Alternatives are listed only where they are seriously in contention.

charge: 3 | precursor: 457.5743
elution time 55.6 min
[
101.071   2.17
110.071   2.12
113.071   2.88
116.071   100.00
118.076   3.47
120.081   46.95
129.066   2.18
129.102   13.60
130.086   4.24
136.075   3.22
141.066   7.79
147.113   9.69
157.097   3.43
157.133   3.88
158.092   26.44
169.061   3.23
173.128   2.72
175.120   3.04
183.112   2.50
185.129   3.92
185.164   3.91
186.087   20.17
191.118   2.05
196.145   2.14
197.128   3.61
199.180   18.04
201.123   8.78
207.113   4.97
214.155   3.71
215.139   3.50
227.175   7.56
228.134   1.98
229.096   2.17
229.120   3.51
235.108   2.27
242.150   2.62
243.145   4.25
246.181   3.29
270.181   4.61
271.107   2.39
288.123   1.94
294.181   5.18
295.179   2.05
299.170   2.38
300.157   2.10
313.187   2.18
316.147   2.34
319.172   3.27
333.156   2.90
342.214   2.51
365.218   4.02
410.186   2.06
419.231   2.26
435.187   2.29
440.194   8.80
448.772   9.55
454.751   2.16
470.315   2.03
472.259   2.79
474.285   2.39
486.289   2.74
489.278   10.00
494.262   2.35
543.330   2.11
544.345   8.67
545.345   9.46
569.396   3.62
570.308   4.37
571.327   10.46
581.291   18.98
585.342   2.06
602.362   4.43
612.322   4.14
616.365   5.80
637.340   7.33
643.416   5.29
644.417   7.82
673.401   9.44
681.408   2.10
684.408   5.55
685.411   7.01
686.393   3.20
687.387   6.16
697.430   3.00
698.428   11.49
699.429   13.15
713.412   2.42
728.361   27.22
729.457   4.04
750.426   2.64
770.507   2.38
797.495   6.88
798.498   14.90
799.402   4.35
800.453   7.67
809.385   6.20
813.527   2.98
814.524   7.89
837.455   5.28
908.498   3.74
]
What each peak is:
147.113: y1+ +K
637.340: y5+
319.172: y5++
750.426: y6+ +I
837.455: y7+ +S
419.231: y7++
908.498: y8+ +A
454.751: y8++
612.322: y11++ +SDL
235.108: b2+ +FS
129.102: y1-H2O+
130.086: y1-NH3+
207.113: a2+
120.081: imm(F)
136.075: imm(Y)
Hits:
1) FSDLASIYNGRK [99%]
Bond coverage: 7 of 11
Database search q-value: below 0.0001
Precursor neutral mass: 1369.701 Da
Stretches of unproven order: D3-L4, Y8-R11
Likely co-fragmented peptide: NAFSEAFK, 2+, precursor 457.22. Ions: b2+ 186.087, y2+ 294.181, b3+ 333.156, y3+ 365.218, y4+ 494.262, y5+ 581.291, y6+ 728.361, y7+ 799.402

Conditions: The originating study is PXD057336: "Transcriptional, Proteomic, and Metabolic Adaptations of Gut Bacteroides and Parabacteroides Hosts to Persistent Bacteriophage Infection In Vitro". Proteolytic enzyme: trypsin. Mass spectrometer Orbitrap Exploris 480, fragmentation HCD.